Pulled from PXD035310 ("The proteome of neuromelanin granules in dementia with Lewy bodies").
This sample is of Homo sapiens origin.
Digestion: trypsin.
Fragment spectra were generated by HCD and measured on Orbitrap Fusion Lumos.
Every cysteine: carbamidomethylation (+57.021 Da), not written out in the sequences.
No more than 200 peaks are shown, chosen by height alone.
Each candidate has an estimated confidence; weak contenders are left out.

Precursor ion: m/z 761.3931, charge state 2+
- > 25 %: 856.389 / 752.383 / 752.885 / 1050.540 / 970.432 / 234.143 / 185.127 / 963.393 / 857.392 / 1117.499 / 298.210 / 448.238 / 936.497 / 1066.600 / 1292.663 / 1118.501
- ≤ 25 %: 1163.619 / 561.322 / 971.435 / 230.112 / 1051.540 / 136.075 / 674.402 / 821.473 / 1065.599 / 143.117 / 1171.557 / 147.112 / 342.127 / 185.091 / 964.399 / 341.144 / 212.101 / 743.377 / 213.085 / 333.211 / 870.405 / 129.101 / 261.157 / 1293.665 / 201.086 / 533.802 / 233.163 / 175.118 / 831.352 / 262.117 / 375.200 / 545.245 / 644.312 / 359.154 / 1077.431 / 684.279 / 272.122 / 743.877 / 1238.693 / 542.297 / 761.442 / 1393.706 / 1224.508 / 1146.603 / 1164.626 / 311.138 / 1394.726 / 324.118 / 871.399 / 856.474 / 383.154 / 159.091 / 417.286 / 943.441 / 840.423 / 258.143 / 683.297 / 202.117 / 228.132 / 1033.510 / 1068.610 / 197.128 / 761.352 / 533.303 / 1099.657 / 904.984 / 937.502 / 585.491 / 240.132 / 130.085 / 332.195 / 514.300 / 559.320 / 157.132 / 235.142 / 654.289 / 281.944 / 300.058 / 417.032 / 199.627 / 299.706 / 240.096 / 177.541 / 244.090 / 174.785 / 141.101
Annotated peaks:
p-H2O 2+: 752.38
p-H2O 2+ iso1: 752.89
y(9): 1050.54
y(2): 234.14
y(4): 448.24
y(8): 936.50
y(11): 1292.66
y(10): 1163.62
y(5): 561.32
b(2): 230.11
y(9) iso1: 1051.54
y(6): 674.40
y(7): 821.47
b(10)-H2O: 1171.56
y(1): 147.11
b(3)-NH3: 342.13
b(3)-H2O: 341.14
b(2)-H2O: 212.10
b(2)-NH3: 213.09
y(3): 333.21
y(1)-H2O: 129.10
internal-FL: 261.16
y(11) iso1: 1293.67
internal-FL-CO: 233.16
b(7)-NH3: 831.35
b(3): 359.15
b(6)-NH3: 684.28
y(12): 1393.71
y(10)-NH3: 1146.60
y(10) iso1: 1164.63
b(8)-H2O: 943.44
b(6)-H2O: 683.30
a(2): 202.12
internal-LN: 228.13
y(9)-NH3: 1033.51
y(8) iso1: 937.50
y(1)-NH3: 130.09
Best candidate: QTELNDFLLDVSK, 0.99
Mods: none | Monoisotopic mass: 1520.7722 Da | Error: -0.4 ppm | From protein: cAMP and cAMP-inhibited cGMP 3',5'-cyclic phosphodiesterase 10A (PDE10A, Q9Y233) | Location: 522-534 | Species: Homo sapiens | Precursor neutral mass: 1520.772 Da | Residues whose order the peaks leave open: none